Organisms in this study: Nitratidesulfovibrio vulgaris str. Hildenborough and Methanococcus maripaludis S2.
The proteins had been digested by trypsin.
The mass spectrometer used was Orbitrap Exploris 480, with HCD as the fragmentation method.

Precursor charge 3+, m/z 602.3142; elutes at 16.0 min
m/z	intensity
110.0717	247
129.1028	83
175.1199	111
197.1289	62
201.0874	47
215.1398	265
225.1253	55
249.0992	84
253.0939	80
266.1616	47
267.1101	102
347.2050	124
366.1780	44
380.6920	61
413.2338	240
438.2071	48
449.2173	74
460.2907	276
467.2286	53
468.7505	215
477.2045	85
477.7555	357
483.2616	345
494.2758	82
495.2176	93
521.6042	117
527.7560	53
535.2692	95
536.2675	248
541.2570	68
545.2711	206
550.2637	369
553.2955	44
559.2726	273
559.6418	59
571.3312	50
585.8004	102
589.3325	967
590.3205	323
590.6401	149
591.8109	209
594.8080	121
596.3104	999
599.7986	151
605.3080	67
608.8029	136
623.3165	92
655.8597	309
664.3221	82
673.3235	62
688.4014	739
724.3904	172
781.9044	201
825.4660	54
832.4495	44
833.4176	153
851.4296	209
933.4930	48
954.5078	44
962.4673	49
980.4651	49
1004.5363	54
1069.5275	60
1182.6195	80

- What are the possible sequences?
  ELDHKLDEHVELATR
Probability: 99%
Other possibilities: none

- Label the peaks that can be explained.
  {"596.3104": "precursor-H2O+++", "589.3325": "y5+", "688.4014": "y6+", "550.2637": "b9-H2O++", "477.7555": "y8++", "483.2616": "y12+++", "655.8597": "y11++", "460.2907": "y4+", "559.2726": "b9++", "215.1398": "a2+", "110.0717": "immonium H", "413.2338": "y7++", "468.7505": "y8-H2O++", "851.4296": "b7+", "591.8109": "y10++", "781.9044": "y13++", "724.3904": "y12++", "833.4176": "b7-H2O+", "599.7986": "b10-H2O++", "608.8029": "b10++", "347.2050": "y3+", "521.6042": "y13+++", "175.1199": "y1+", "267.1101": "int(EH)", "535.2692": "y9++", "495.2176": "b4+", "623.3165": "b5+", "477.2045": "b4-H2O+", "249.0992": "int(EH-H2O)", "664.3221": "b11-H2O++", "494.2758": "int(LDHK)", "253.0939": "int(DH)", "1182.6195": "y10+", "605.3080": "b5-H2O+", "673.3235": "b11++", "1069.5275": "y9+", "225.1253": "b2-H2O+", "825.4660": "y7+", "467.2286": "a4+", "980.4651": "b8+", "962.4673": "b8-H2O+", "266.1616": "int(HK)", "366.1780": "int(LDH)", "954.5078": "y8+"}